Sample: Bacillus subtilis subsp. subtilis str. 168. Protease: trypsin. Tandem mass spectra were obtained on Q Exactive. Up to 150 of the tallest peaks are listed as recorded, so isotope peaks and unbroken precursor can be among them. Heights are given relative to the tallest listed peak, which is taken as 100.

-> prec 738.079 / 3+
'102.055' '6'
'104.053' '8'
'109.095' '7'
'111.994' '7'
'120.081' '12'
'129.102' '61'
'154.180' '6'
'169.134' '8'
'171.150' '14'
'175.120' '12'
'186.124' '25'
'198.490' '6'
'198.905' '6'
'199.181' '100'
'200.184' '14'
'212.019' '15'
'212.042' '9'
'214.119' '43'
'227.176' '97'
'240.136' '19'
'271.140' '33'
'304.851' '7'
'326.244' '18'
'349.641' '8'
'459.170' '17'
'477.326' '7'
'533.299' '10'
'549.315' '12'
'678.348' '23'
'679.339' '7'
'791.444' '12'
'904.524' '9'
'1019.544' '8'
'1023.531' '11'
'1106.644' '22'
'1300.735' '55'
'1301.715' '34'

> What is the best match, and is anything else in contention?
ILVVDDEKPIADILEFNLR (0.99)

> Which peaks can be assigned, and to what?
102.06 imm(E), 120.08 imm(F), 175.12 y1+, 199.18 a2+, 200.18 a2+ isotope, 227.18 b2+, 326.24 b3+, 459.17 int(VDDE), 549.32 y4+, 678.35 y5+, 791.44 y6+, 904.52 y7+, 1019.54 y8+, 1300.74 y11+

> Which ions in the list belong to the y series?
y1, y4, y5, y6, y7, y8 and y11.

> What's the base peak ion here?
At m/z 199.181: a2+, corresponding to the first 2 residues (IL), charge 1+, minus CO.

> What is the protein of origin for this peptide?
Transcriptional regulatory protein WalR (walR, P37478), residues 5 to 23.